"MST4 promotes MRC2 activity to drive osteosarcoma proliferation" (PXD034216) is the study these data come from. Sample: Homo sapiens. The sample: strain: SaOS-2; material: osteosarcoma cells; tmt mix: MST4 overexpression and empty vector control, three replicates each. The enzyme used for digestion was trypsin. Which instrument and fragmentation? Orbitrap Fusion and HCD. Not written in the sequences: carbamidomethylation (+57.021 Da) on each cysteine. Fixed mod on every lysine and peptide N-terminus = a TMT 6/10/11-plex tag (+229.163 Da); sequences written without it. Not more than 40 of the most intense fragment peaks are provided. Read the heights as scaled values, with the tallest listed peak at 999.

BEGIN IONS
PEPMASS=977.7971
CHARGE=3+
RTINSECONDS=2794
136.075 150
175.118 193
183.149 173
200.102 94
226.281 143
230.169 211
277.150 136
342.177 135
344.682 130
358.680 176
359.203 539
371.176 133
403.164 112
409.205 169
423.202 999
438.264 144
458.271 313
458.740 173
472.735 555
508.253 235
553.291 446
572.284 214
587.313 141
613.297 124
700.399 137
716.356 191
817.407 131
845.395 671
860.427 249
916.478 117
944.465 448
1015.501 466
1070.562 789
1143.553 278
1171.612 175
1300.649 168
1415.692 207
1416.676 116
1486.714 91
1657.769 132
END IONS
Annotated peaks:
y1 +R: 175.118
y3 +PS: 359.203
y4 +V: 458.271
y5 +E: 587.313
y6 +L: 700.399
y7 +C: 860.427
y9 +PI: 1070.562
y10 +T: 1171.612
y11 +E: 1300.649
y12 +D: 1415.692
y13 +A: 1486.714
y15 +GN: 1657.769
b2 +AH: 438.264
b3 +D: 553.291
b3^2+: 277.150
b4 +Y: 716.356
b4^2+: 358.680
b5 +E: 845.395
b5^2+: 423.202
b6 +V: 944.465
b6^2+: 472.735
b7 +A: 1015.501
b7^2+: 508.253
b8 +Q: 1143.553
b8^2+: 572.284
y3-NH3: 342.177
a5: 817.407
internal-AQ: 200.102
internal-PIC: 371.176
internal-CLE: 403.164
internal-PICLE: 613.297
imm(Y): 136.075
cleaved tag: 230.169
Best match: AHDYEVAQMGNADETPICLEVPSR - 0.99
Modifications: only the fixed ones
Formula: C121[13C]4H196N33[15N]O43S2
Calculated mass: 2930.3741 Da
Backbone bonds with an ion: 19 of 23
From protein: Pogo transposable element with KRAB domain (POGK, Q9P215)
Protein positions: 352-375
Protein's organism: Homo sapiens